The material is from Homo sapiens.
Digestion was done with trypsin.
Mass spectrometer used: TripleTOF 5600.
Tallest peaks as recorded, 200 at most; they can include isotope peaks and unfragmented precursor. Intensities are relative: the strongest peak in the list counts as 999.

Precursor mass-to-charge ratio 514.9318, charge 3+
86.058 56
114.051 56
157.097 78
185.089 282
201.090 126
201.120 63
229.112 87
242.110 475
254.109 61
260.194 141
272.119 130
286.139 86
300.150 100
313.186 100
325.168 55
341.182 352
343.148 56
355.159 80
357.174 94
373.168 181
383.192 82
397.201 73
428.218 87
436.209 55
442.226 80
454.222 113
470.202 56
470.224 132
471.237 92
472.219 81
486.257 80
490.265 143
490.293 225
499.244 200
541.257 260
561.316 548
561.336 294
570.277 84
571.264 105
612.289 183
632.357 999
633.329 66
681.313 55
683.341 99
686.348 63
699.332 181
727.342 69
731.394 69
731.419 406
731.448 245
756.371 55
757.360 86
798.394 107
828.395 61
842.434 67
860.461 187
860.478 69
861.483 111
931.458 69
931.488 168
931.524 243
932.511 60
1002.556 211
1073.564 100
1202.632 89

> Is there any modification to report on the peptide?
The answer is yes: acetylation on the N-terminus.

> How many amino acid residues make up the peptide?
Peptide length = 16 residues.

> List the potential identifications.
(+42.01)-AAGVEAAAEVAATEIK [secure, 99%]

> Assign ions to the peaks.
- y2, 260.194
- y4, 490.293
- y5, 561.316
- y6, 632.357
- y7, 731.419
- y8, 860.478
- y9, 931.524
- y10, 1002.556
- y11, 1073.564
- y12, 1202.632
- b2, 185.089
- b3, 242.110
- b4, 341.182
- b5, 470.224
- b6, 541.257
- b7, 612.289
- b8, 683.341
- a2, 157.097
- a4, 313.186
- a5, 442.226
- internal-GVE, 286.139
- internal-AGVE, 357.174
- internal-AATE, 373.168

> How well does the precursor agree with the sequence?
The calculated m/z comes out at 514.9385, for an error of -13.0 ppm.

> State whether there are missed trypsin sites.
Count: 0.

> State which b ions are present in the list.
b2, b3, b4, b5, b6, b7 and b8.

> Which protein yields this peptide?
Heterogeneous nuclear ribonucleoprotein M (HNRNPM, P52272), residues 2 to 17.